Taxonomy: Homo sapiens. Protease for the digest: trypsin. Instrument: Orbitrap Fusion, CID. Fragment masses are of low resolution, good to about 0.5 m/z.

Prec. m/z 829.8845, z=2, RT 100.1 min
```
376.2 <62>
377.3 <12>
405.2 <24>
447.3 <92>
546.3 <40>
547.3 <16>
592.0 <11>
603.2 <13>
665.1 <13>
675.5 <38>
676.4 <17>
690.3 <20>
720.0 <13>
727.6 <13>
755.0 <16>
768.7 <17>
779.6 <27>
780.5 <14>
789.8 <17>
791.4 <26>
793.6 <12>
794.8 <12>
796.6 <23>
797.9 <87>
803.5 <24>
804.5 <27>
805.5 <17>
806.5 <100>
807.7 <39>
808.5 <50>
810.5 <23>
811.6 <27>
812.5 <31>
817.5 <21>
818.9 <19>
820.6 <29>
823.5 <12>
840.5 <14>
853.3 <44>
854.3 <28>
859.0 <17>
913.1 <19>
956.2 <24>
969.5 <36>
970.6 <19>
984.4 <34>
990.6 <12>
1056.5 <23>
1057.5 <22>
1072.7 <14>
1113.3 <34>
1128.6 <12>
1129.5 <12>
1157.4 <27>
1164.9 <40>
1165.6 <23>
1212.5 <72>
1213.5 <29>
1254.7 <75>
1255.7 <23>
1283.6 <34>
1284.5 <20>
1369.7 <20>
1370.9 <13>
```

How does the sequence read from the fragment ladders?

Precursor at m/z 829.8845 and 2+, hence neutral mass 1657.754 Da.

y ladder (C-terminus first), start = water + proton (19.018):
y1 376.2: +357.2 = K(+229.16)
y2 447.3: +71.1 = A
y3 546.3: +99.0 = V
y4 675.5: +129.2 = E
y5 806.5: +131.0 = M
y6 969.5: +163.0 = Y
y7 1056.5: +87.0 = S
y9 1254.7: +198.2 = a gap that fits P + T, or V + V (order open)
y10 1369.7: +115.0 = D
Subtracting the last y ion from MH+: 289.1 = a gap that fits C(+57.02) + E (order open)

From the N-terminus, the b series, with one proton (1.007) as its origin:
b(n) 405.2: +404.2 = an unassigned stretch
b(n) 603.2: +198.0 = a gap that fits P + T, or V + V (order open)
b(n) 690.3: +87.1 = S
b(n) 853.3: +163.0 = Y
b(n) 984.4: +131.1 = M
b(n) 1113.3: +128.9 = E
b(n) 1212.5: +99.2 = V
b(n) 1283.6: +71.1 = A
End of the b ladder to MH+ - H2O: 357.2 = K(+229.16)

Result: [289.1 Da]D[198.0 Da]SYMEVAK(tmt), incomplete where a mass is shown.

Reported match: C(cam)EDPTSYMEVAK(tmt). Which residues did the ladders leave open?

289.1 Da is C(cam)E, whose residues add up to 289.073.
198.0 Da is PT, whose residues add up to 198.100.
Calculated mass 1657.753 Da; observed 1657.754 Da.

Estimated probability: 99%
Interpreted peaks:
| m/z | ion |
|---|---|
| 376.2 | y1 |
| 377.3 | y1 isotope |
| 405.2 | b3 |
| 447.3 | y2 |
| 546.3 | y3 |
| 547.3 | y3 isotope |
| 603.2 | b5 |
| 675.5 | y4 |
| 676.4 | y4 isotope |
| 690.3 | b6 |
| 806.5 | y5 |
| 807.7 | y5 isotope |
| 853.3 | b7 |
| 854.3 | b7 isotope |
| 969.5 | y6 |
| 970.6 | y6 isotope |
| 984.4 | b8 |
| 1056.5 | y7 |
| 1113.3 | b9 |
| 1212.5 | b10 |
| 1213.5 | b10 isotope |
| 1254.7 | y9 |
| 1255.7 | y9 isotope |
| 1283.6 | b11 |
| 1284.5 | b11 isotope |
| 1369.7 | y10 |
| 1370.9 | y10 isotope |